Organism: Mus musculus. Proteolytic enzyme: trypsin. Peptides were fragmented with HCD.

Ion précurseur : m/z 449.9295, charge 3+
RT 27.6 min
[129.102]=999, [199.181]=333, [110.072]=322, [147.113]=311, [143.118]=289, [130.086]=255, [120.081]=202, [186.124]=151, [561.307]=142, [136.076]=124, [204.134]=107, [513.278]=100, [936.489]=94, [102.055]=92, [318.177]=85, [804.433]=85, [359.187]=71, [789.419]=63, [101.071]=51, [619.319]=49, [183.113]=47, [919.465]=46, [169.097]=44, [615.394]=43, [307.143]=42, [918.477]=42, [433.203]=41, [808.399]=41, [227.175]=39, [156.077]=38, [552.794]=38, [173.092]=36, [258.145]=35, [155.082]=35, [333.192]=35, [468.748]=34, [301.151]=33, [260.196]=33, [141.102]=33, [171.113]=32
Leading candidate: LIGKFTRVDNGK, probability 99%
Mods: none; Calculated monoisotopic mass: 1346.7670 Da; Share of listed intensity explained: 65%; Bond coverage: 7 of 11; Organism: Mus musculus; Precursor neutral mass: 1346.767 Da; Residues whose order the peaks leave open: G3-K4, T6-V8
Marked peaks: {"120.081": "F immonium", "129.102": "y(1)-H2O", "130.086": "y(1)-NH3", "147.113": "y(1)", "186.124": "y(2)-H2O", "199.181": "a(2)", "204.134": "y(2)", "227.175": "b(2)", "301.151": "y(3)-NH3", "318.177": "y(3)", "333.192": "int(GKF)", "433.203": "y(4)", "468.748": "y(8)++", "552.794": "y(10)-NH3++", "561.307": "y(10)++", "789.419": "y(7)", "918.477": "y(8)-H2O", "919.465": "y(8)-NH3", "936.489": "y(8)"}